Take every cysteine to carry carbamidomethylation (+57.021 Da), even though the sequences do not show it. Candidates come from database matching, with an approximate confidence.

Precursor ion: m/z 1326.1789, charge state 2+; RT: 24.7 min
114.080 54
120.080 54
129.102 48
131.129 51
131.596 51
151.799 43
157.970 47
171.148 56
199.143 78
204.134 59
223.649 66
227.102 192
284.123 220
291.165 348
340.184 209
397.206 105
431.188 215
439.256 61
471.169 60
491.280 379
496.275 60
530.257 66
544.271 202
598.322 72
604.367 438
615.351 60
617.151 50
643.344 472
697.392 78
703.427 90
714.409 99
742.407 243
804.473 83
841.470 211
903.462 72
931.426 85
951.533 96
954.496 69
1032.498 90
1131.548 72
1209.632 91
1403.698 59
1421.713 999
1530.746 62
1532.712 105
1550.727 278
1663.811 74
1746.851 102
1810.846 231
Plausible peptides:
#1 VVFGPELVM(ox)LEPDEEFTVLSLSGK [99%]
PTMs: oxidation on M9; Formula: C121H191N25O39S; Calculated monoisotopic mass: 2650.3452 Da; Error: -0.7 ppm; Share of listed intensity explained: 72%; Cleavages seen: 14 of 23; Protein match: Major vault protein beta (mvpB, P54659); Residues: 481-504; Organism: Dictyostelium discoideum; Neutral mass: 2650.343 Da; Residues whose order the peaks leave open: F3-L7, P12-D13, S20-L21, G23-K24
Interpreted peaks:
  204.134 y2
  291.165 y3
  491.280 y5
  604.367 y6
  703.427 y7
  804.473 y8
  951.533 y9
  1209.632 y11
  1421.713 y13
  1550.727 y14
  1663.811 y15
  1810.846 y16
  199.143 b2
  742.407 b7
  841.470 b8
  129.102 y1-H2O
  1403.698 y13-H2O
  1532.712 y14-H2O
  171.148 a2
  714.409 a7
  227.102 int. PE
  284.123 int. GPE
  340.184 int. PEL
  397.206 int. GPEL
  431.188 int. FGPE
  471.169 int. EPDE
  120.080 immonium F

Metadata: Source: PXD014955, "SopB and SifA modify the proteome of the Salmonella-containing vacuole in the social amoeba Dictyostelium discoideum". Species listed for the study: Dictyostelium discoideum and Salmonella enterica subsp. enterica serovar Typhimurium str. 14028S. Sample details: fraction: gel slice 3. enzyme=trypsin. Mass spectrometer Q Exactive, fragmentation HCD.